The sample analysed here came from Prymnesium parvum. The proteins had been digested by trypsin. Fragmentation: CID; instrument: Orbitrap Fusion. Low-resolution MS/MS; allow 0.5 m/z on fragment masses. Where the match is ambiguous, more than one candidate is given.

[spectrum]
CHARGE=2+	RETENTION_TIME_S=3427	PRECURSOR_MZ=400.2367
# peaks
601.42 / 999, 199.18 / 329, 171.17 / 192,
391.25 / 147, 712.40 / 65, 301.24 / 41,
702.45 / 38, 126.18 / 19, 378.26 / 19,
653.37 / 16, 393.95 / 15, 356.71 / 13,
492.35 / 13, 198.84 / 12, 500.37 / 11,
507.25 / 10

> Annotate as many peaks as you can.
y5	601.42
y5^2+	301.24
y6 +T	702.45
b2 +PT	199.18
b6	653.37
a2	171.17

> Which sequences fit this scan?
PTPLPFK (99%)

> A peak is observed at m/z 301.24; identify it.
That's y5^2+ at m/z 301.24, in other words the last 5 residues (PLPFK), charge 2+.

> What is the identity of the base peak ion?
The peak at m/z 601.42 belongs to y5, i.e. the last 5 residues (PLPFK), charge 1+.

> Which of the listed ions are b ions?
b2 and b6.

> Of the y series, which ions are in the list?
y5 and y6.